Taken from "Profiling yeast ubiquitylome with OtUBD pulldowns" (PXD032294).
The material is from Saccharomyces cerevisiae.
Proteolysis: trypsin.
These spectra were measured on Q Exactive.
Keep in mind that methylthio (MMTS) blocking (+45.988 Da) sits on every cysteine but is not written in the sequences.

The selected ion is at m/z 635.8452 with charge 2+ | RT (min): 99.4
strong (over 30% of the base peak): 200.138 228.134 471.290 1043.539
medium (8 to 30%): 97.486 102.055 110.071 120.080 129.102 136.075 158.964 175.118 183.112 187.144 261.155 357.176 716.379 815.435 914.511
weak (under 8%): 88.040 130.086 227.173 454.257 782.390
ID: NIEVVNMPLNK [confident, 99%]
PTMs: none | Chemical formula: C55H95N15O17S | Precursor error: +0.6 ppm | Intensity explained: 70% | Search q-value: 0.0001 | Taxon: Saccharomyces cerevisiae
Matched peaks: 261.16 [y2 +NK] | 471.29 [y4 +PL] | 716.38 [y6 +NM] | 815.44 [y7 +V] | 914.51 [y8 +V] | 1043.54 [y9 +E] | 228.13 [b2 +NI] | 357.18 [b3 +E] | 129.10 [y1-H2O] | 130.09 [y1-NH3] | 454.26 [y4-NH3] | 782.39 [b7-H2O] | 200.14 [a2] | 102.06 [immonium E]